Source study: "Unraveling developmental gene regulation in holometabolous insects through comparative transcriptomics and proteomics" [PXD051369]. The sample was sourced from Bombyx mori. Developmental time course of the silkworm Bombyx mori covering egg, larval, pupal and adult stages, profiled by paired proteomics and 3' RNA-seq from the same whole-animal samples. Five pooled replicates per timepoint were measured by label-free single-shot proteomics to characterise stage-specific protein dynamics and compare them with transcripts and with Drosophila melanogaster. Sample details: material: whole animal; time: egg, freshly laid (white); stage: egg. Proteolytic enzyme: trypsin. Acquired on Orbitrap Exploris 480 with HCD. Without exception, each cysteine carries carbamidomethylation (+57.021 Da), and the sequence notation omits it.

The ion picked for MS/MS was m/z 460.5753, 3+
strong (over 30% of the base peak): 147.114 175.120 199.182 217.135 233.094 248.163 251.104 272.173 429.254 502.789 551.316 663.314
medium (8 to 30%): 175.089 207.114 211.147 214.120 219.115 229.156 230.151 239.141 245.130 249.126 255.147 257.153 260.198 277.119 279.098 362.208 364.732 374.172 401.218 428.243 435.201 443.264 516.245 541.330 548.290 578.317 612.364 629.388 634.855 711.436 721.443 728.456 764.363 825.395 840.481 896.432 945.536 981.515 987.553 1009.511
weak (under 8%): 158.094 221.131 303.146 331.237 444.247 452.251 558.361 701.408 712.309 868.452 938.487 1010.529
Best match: YDPFEVAINRR [very high]
PTMs: none
Calculated mass: 1378.6993 Da
Precursor error: +3.4 ppm
Matched intensity: 35%
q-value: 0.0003
Residues the ladder does not order: Y1-D2, A7-R10
Fragment assignments: 175.12: y1, 629.39: y5, 728.46: y6, 364.73: y6²⁺, 429.25: y7²⁺, 502.79: y8²⁺, 551.32: y9²⁺, 279.10: b2, 158.09: y1-NH3, 428.24: y3-NH3, 612.36: y5-NH3, 711.44: y6-NH3, 840.48: y7-NH3, 251.10: a2, 374.17: internal PFE